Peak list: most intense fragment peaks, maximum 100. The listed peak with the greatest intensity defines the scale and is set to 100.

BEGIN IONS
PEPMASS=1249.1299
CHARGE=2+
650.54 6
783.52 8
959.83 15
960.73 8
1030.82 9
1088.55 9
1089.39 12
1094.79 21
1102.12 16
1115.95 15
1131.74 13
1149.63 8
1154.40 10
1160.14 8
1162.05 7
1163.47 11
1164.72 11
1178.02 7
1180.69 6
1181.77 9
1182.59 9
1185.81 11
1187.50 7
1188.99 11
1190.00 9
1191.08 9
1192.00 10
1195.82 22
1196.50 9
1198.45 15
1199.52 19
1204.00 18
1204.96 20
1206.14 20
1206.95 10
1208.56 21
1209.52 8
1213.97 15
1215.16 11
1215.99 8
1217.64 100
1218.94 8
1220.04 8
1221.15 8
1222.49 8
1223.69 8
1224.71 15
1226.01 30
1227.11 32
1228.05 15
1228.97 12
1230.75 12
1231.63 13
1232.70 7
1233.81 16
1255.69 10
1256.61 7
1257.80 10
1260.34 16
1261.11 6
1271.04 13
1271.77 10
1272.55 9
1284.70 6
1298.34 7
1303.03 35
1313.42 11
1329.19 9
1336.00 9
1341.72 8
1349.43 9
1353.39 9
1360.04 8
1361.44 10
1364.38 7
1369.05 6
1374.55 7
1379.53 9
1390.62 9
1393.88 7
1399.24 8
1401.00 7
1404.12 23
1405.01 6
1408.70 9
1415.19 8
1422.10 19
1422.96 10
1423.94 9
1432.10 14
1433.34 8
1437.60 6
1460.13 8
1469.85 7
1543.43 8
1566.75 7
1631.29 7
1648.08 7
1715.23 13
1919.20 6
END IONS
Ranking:
* APLAILAAETDHVTPVDM(ox)VNEFK | highly likely
Mods: oxidation on M18; Chemical formula: C111H177N27O36S; Calculated monoisotopic mass: 2496.2570 Da; Mass error: -4.7 ppm; Matched intensity: 17%; Backbone bonds with an ion: 9 of 22
Assignments:
b7 650.54
y6 783.52
y9 1094.79
b12-H2O 1185.81
y10 1195.82
b12 1204.00
y22++ 1213.97
b13 1303.03
b14 1404.12
b14 iso1 1405.01
y12 1432.10
y14 1648.08
b17 1715.23
y17 1919.20

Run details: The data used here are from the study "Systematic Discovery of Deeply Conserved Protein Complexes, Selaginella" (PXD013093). This sample is of Selaginella moellendorffii origin. Recorded for this sample: run type: fraction series; material: green tissue; extract: native protein extract, size exclusion chromatography; fraction: SEC fraction 26. Proteolysis was carried out with trypsin. Measurements were performed with Orbitrap Fusion Lumos as the instrument. MS2 resolution: low (0.5 m/z tolerance).